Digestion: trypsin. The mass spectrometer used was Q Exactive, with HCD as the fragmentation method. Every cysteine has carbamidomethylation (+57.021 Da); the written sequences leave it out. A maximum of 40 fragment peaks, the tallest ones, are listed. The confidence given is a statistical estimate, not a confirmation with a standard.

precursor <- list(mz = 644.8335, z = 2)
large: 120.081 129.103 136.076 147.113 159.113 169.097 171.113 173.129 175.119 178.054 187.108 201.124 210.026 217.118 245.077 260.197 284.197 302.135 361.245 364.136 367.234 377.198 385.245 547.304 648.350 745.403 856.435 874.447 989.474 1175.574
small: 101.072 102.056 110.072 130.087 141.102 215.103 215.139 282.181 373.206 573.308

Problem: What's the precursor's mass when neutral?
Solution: M = (m/z − 1.00728) × 2 = 1287.652 Da.

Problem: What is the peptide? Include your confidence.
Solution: LSVDEPTGIAMR [99%]

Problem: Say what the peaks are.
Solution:
- 745.403: y7
- 989.474: y9
- 201.124: b2
- 874.447: y8
- 175.119: y1
- 173.129: a2
- 245.077: internal DE
- 159.113: internal SV-CO
- 187.108: internal SV
- 171.113: internal GI
- 302.135: internal SVD
- 377.198: y3
- 1175.574: y11
- 648.350: y6
- 169.097: internal SV-H2O
- 547.304: y5
- 856.435: y8-H2O
- 215.103: internal VD
- 282.181: b3-H2O
- 102.056: imm. E
- 373.206: y7++

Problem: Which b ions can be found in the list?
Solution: b2.